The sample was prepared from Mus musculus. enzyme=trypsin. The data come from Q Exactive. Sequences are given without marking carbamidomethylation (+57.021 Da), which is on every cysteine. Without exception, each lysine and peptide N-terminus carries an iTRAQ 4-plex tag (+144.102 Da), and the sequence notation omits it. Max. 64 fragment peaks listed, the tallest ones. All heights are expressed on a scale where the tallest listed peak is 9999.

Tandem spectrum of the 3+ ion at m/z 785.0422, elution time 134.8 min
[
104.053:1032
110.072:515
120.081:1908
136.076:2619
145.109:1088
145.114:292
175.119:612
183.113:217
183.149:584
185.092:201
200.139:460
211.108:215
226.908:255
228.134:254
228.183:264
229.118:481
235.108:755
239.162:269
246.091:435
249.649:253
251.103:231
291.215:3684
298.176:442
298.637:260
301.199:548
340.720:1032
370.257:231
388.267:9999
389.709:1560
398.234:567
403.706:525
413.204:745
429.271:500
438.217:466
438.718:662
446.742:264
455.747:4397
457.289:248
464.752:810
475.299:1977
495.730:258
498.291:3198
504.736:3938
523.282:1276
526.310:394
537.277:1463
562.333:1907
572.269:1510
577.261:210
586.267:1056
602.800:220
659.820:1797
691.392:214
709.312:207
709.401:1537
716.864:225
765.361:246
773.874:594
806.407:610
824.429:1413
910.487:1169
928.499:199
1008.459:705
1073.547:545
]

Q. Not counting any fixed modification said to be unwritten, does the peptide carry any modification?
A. Yes, the peptide is modified: phosphorylation on S3.

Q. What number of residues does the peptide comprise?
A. It contains 17 residues.

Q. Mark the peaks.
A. {"104.05": "imm M", "120.08": "imm F", "136.08": "imm Y", "145.11": "whole tag", "185.09": "SP internal", "200.14": "NL-28 internal", "228.13": "NL internal", "229.12": "LD internal", "235.11": "FS internal", "246.09": "MN internal", "249.65": "b3-98^2", "291.22": "y1", "298.18": "b4-98^2", "298.64": "b3^2", "370.26": "y2-18", "388.27": "y2", "398.23": "b6-98^2", "403.71": "b5^2", "413.20": "PLSD internal", "429.27": "b2", "438.22": "b6-18^2", "455.75": "b7-98^2", "457.29": "y3-18", "475.30": "y3", "495.73": "b7-18^2", "498.29": "b3-98", "504.74": "b7^2", "537.28": "b8-98^2", "562.33": "y4", "577.26": "b8-18^2", "586.27": "b8^2", "602.80": "b9-98^2", "659.82": "b10-98^2", "691.39": "y5-18", "709.40": "y5", "773.87": "b12-98^2", "806.41": "b5", "824.43": "y6", "910.49": "b7-98", "1008.46": "b7", "1073.55": "b8-98"}

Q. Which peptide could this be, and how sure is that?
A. {"QRS(ph)PLSDYMNLDFSSPK": 0.99}

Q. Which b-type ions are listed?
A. b2, b3, b5, b7 and b8.